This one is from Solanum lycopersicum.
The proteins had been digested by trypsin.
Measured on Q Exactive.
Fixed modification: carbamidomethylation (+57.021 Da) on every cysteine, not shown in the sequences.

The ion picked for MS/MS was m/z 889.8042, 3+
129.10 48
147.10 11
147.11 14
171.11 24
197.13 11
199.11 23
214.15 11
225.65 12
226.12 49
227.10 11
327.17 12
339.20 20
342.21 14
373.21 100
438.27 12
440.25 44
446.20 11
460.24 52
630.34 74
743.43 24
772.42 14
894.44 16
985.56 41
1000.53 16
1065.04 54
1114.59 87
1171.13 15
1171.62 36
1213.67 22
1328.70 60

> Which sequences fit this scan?
TPQLVELVEDSKDVEELIGLSPEK - secure, 99%

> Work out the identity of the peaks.
147.11 → y1
373.21 → y3
460.24 → y4
630.34 → y6
743.43 → y7
985.56 → y9
1114.59 → y10
1213.67 → y11
1328.70 → y12
772.42 → y14^2
894.44 → y16^2
1000.53 → y18^2
1065.04 → y19^2
1171.13 → y21^2
199.11 → b2
327.17 → b3
440.25 → b4
129.10 → y1-H2O
171.11 → a2
226.12 → PQ internal
227.10 → PE internal
339.20 → PQL internal
438.27 → PQLV internal

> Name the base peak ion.
The peak at m/z 373.21 comes from y3, that is, the last 3 residues (PEK), charge 1+.

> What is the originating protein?
Calponin-homology (CH) domain-containing protein (LOC101258169, A0A3Q7HAK8), residues 250 to 273.

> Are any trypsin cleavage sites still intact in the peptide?
1, namely after K12.